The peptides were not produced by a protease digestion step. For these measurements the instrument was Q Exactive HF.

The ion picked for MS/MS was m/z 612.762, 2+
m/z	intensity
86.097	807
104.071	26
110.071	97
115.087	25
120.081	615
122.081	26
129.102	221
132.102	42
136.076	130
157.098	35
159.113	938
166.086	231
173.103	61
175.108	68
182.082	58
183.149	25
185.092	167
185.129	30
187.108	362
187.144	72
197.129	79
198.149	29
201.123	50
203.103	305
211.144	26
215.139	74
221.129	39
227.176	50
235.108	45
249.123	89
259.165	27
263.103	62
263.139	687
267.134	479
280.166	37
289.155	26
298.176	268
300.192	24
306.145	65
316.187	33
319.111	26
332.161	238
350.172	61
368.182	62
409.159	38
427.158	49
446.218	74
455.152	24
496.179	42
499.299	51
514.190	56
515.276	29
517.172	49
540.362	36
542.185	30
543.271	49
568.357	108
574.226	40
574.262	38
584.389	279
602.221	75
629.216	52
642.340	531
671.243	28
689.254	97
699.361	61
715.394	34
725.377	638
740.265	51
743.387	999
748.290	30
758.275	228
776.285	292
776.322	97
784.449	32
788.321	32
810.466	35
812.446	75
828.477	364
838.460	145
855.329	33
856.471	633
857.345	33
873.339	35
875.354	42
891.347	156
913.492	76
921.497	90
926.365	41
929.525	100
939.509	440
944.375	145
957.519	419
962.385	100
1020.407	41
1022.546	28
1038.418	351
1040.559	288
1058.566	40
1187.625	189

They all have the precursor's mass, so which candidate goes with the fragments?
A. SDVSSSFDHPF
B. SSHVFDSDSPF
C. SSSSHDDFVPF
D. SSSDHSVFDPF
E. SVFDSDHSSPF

E (SVFDSDHSSPF). The number of matched b and y ions is 3 for A, 5 for B, 3 for C, 4 for D and 11 for E.

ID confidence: 99%
Peak identities: 110.071 imm. H | 120.081 imm. F | 159.113 a2 | 166.086 y1 | 187.108 b2 | 263.139 y2 | 332.161 y3-H2O | 350.172 y3 | 427.158 int. SDHS | 455.152 int. DSDH | 574.262 y5 | 776.322 y7 | 788.321 b7 | 857.345 b8-H2O | 873.339 y8-H2O | 875.354 b8 | 891.347 y8 | 944.375 b9-H2O | 962.385 b9 | 1020.407 y9-H2O | 1038.418 y9